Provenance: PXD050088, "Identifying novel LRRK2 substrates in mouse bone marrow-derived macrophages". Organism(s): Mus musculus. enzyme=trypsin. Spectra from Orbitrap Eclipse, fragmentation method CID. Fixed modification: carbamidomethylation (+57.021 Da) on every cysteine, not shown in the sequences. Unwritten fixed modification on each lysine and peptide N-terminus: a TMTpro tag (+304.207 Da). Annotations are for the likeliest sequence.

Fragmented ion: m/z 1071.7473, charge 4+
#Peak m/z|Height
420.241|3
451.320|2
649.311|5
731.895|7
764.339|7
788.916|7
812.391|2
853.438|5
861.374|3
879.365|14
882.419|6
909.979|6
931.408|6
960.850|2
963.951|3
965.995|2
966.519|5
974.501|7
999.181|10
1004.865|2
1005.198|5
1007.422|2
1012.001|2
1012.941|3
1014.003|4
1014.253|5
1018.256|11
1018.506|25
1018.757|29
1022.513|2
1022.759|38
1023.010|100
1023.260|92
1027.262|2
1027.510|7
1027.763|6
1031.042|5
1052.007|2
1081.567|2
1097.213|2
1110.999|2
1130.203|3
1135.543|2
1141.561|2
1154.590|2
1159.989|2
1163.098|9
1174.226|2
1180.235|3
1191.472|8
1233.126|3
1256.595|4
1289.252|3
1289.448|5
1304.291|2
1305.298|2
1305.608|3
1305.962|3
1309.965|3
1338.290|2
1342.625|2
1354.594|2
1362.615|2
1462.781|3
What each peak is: 451.320 = y1 +K, 1462.781 = y10, 731.895 = y10++, 788.916 = y11++ +N, 853.438 = y12++ +E, 909.979 = y13++ +L, 974.501 = y14++ +E, 1031.042 = y15++ +I, 1081.567 = y16++ +T, 1163.098 = y17++ +Y, 999.181 = y20+++ +KGT(+79.97), 1174.226 = y24+++, 420.241 = b1 +D, 649.311 = b3 +ND, 764.339 = b4 +D, 879.365 = b5 +D, 1007.422 = b6 +Q, 1289.448 = b8 +S(+79.97)D, 861.374 = b9++ +K, 965.995 = y14-NH3++, 1154.590 = y17-NH3++, 1233.126 = y19-H3PO4++, 1191.472 = b8-H3PO4, 812.391 = b9-H3PO4++, 931.408 = b11-H3PO4++, 1012.941 = b12-H3PO4++, 1159.989 = b14-H2O++, 1362.615 = b18-H3PO4++
Rank 1: DNDDDQS(+79.97)DKGT(+79.97)YTIELENPNSEEVEARK
How sure: near certain
Molecular formula: C154[13C]21H280N40[15N]6O73P2 | Explained intensity: 25% | Species: Mus musculus | Neutral mass: 4282.960 Da | Order not shown by the fragments: N2-D3, S7-D8, G10-T11, P19-R27